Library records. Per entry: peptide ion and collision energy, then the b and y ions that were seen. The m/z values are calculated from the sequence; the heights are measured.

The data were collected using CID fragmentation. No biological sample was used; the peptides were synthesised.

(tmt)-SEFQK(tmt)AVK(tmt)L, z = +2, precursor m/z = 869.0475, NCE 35
1420.893, 3% [y8];
1291.850, 7% [y7];
1248.735, 22% [b7];
1149.667, 14% [b6];
1144.782, 5% [y6];
1078.630, 10% [b5];
1016.723, 8% [y5];
803.500, 100% [b8++];
721.372, 6% [b4];
710.950, 7% [y8++];
659.465, 13% [y4];
646.429, 18% [y7++];
624.871, 8% [b7++];
593.313, 4% [b3];
588.428, 8% [y3];
575.337, 5% [b6++];
572.895, 2% [y6++];
539.818, 3% [b5++];
508.865, 1% [y5++];
489.360, 21% [y2];
446.245, 7% [b2];
317.202, 2% [b1]

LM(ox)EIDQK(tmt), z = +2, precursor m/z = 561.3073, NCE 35
861.488, 42% [y5];
746.339, 8% [b6];
732.445, 23% [y4];
619.361, 100% [y3];
618.280, 19% [b5];
504.334, 88% [y2];
503.253, 35% [b4];
431.248, 12% [y5++];
390.169, 35% [b3];
376.276, 69% [y1];
261.127, 19% [b2]

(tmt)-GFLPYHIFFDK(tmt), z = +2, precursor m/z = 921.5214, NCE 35
1555.851, 2% [y10];
1466.767, 48% [b10];
1408.783, 10% [y9];
1351.740, 6% [b9];
1295.699, 100% [y8];
1204.672, 11% [b8];
1198.646, 7% [y7];
1057.603, 27% [b7];
1035.583, 23% [y6];
944.519, 35% [b6];
898.524, 28% [y5];
807.460, 24% [b5];
785.440, 61% [y4];
778.429, 3% [y10++];
733.887, 2% [b10++];
704.895, 4% [y9++];
648.353, 5% [y8++];
644.397, 3% [b4];
638.371, 17% [y3];
602.839, 1% [b8++];
547.344, 60% [b3];
529.305, 2% [b7++];
518.295, 2% [y6++];
491.303, 9% [y2];
472.763, 2% [b6++];
434.260, 45% [b2];
376.276, 49% [y1];
287.192, 8% [b1]

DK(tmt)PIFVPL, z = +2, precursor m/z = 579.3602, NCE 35
929.566, 100% [b6];
830.497, 6% [b5];
685.428, 3% [y6];
683.429, 3% [b4];
570.345, 24% [b3];
513.813, 24% [b7++];
475.292, 2% [y4];
473.292, 5% [b2];
465.287, 43% [b6++];
415.752, 3% [b5++];
328.223, 3% [y3];
229.155, 49% [y2]

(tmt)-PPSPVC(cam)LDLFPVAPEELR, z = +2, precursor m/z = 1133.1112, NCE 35
1978.019, 3% [b16];
1938.999, 15% [y17];
1848.977, 4% [b15];
1841.947, 4% [y16];
1754.915, 17% [y15];
1657.862, 1% [y14];
1622.881, 23% [b13];
1558.793, 13% [y13];
1551.844, 15% [b12];
1452.776, 3% [b11];
1398.763, 6% [y12];
1355.723, 63% [b10];
1285.679, 11% [y11];
1208.655, 26% [b9];
1170.652, 90% [y10];
1095.571, 100% [b8];
1057.568, 30% [y9];
980.544, 9% [b7];
970.003, 3% [y17++];
921.477, 1% [y16++];
910.499, 68% [y8];
877.961, 2% [y15++];
867.460, 10% [b6];
829.435, 2% [y14++];
813.446, 5% [y7];
714.378, 16% [y6];
707.429, 9% [b5];
699.885, 5% [y12++];
643.341, 21% [y5];
608.361, 2% [b4];
585.830, 4% [y10++];
546.288, 2% [y4];
511.308, 13% [b3];
417.246, 4% [y3]

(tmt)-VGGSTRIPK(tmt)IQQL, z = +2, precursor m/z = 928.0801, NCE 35
1596.000, 3% [b11];
1526.922, 14% [y12];
1469.900, 3% [y11];
1467.941, 7% [b10];
1412.879, 2% [y10];
1354.857, 3% [b9];
1325.847, 3% [y9];
1224.799, 2% [y8];
1068.698, 11% [y7];
997.599, 1% [b8];
955.614, 40% [y6];
900.546, 18% [b7];
862.533, 100% [b12++];
858.561, 4% [y5];
798.503, 66% [b11++];
787.462, 24% [b6];
763.964, 7% [y12++];
735.454, 12% [y11++];
734.474, 21% [b10++];
706.943, 2% [y10++];
677.932, 35% [b9++];
663.427, 9% [y9++];
631.361, 3% [b5];
530.314, 3% [b4];
499.303, 1% [b8++];
443.282, 3% [b3];
386.260, 5% [b2];
329.239, 4% [b1]

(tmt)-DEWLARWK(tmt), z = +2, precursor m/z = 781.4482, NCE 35
1217.699, 9% [y7];
1186.621, 3% [b7];
1088.657, 11% [y6];
1000.541, 7% [b6];
902.577, 6% [y5];
844.440, 5% [b5];
789.493, 5% [y4];
718.456, 3% [y3];
660.319, 6% [b3];
609.353, 100% [y7++];
593.814, 1% [b7++];
562.355, 14% [y2];
544.832, 23% [y6++];
500.774, 2% [b6++];
474.240, 11% [b2];
376.276, 7% [y1];
345.197, 10% [b1]

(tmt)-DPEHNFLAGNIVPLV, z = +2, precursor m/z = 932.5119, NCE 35
1633.854, 1% [b13];
1536.801, 33% [b12];
1519.827, 8% [y14];
1437.732, 4% [b11];
1422.774, 1% [y13];
1324.648, 3% [b10];
1293.731, 3% [y12];
1210.605, 4% [b9];
1156.672, 4% [y11];
1153.584, 7% [b8];
1082.547, 8% [b7];
1042.630, 3% [y10];
969.463, 7% [b6];
895.561, 19% [y9];
873.972, 100% [b14++];
822.394, 8% [b5];
817.430, 25% [b13++];
782.477, 8% [y8];
768.904, 94% [b12++];
760.417, 26% [y14++];
719.370, 72% [b11++];
711.440, 7% [y7];
708.351, 7% [b4];
662.828, 42% [b10++];
654.419, 8% [y6];
647.369, 6% [y12++];
605.806, 8% [b9++];
577.296, 10% [b8++];
571.292, 7% [b3];
541.777, 10% [b7++];
540.376, 3% [y5];
442.250, 3% [b2];
427.292, 4% [y4];
345.197, 10% [b1];
328.223, 8% [y3]

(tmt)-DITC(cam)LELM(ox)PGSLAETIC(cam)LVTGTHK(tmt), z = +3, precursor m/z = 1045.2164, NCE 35
1913.036, 7% [y16];
1775.876, 5% [b14];
1646.833, 5% [b13];
1575.796, 5% [b12];
1558.846, 10% [y12];
1487.809, 10% [y11];
1462.712, 5% [b11];
1395.226, 5% [y23++];
1379.687, 12% [b23++];
1375.680, 2% [b10];
1358.766, 12% [y10];
1338.684, 7% [y22++];
1288.160, 2% [y21++];
1257.719, 10% [y9];
1221.606, 100% [b8];
1208.145, 2% [y20++];
1144.635, 29% [y8];
1087.082, 5% [y18++];
1074.570, 31% [b7];
984.604, 14% [y7];
961.486, 26% [b6];
957.022, 43% [y16++];
879.985, 7% [y14++];
871.520, 24% [y6];
836.469, 2% [y13++];
832.444, 12% [b5];
779.927, 10% [y12++];
772.451, 43% [y5];
744.408, 5% [y11++];
719.360, 7% [b4];
679.887, 5% [y10++];
671.404, 31% [y4];
629.363, 5% [y9++];
614.382, 12% [y3];
572.821, 7% [y8++];
559.329, 5% [b3];
513.335, 17% [y2];
492.806, 2% [y7++];
458.281, 2% [b2];
386.729, 5% [y5++];
376.276, 14% [y1]